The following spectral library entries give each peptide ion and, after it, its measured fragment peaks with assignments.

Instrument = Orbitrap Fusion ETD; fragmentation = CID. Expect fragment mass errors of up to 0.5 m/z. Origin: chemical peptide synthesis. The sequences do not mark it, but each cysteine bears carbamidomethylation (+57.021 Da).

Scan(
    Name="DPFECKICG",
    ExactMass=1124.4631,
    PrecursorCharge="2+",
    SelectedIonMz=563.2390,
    ms2=[(236.0, 0.313, "y2"), (243.0, 0.122), (329.1, 0.185), (360.1, 0.256, "b3"), (418.2, 0.094), (457.2, 0.645, "y7^2"), (463.1, 0.087), (469.3, 0.104), (472.2, 0.115), (476.1, 0.116), (477.2, 0.147, "y4"), (489.2, 0.404, "b4"), (505.8, 0.362, "y8^2"), (511.7, 0.296), (514.8, 0.186), (517.2, 0.128), (525.8, 1.000, "b8^2"), (534.5, 0.101), (535.2, 0.086), (540.2, 0.154), (541.2, 0.078), (545.3, 0.235), (546.2, 0.078), (554.0, 0.733, "prec-H2O^2"), (554.8, 0.223), (585.3, 0.162), (637.2, 0.697, "y5"), (638.2, 0.096, "y5 M+1"), (649.2, 0.142, "b5"), (662.2, 0.108), (698.4, 0.132), (722.4, 0.088), (766.3, 0.482, "y6"), (767.2, 0.091, "y6 M+1"), (777.2, 0.094, "b6"), (796.2, 0.098), (855.3, 0.274), (890.3, 0.649, "b7"), (891.3, 0.139, "b7 M+1"), (913.3, 0.249, "y7")]
)
Chance of being right: 99%

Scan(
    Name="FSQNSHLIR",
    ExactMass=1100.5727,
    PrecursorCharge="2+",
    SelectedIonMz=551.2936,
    ms2=[(175.1, 0.063, "y1"), (288.1, 0.103, "y2"), (401.2, 0.101, "y3"), (419.1, 0.054), (425.5, 0.328), (429.6, 0.072), (434.2, 0.109, "y7^2"), (459.3, 0.098), (469.3, 0.058), (477.7, 0.237, "y8^2"), (478.3, 0.082), (482.4, 0.072), (493.4, 0.060), (497.2, 0.065), (514.3, 0.057), (515.4, 0.059), (519.4, 0.105), (523.0, 0.489), (523.8, 0.077), (524.7, 0.083), (528.4, 0.057), (529.2, 0.065), (532.5, 0.091), (533.4, 0.399), (534.2, 0.106), (536.1, 0.060, "a5"), (538.3, 0.124, "y4"), (542.1, 1.000, "prec-H2O^2"), (542.8, 0.835), (583.2, 0.060), (601.2, 0.065), (625.3, 0.124, "y5"), (739.3, 0.197, "y6"), (740.3, 0.111, "y6 M+1"), (814.3, 0.085, "b7"), (858.4, 0.058), (867.3, 0.094, "y7"), (875.4, 0.062), (890.3, 0.068), (927.4, 0.119, "b8")]
)
Chance of being right: 99%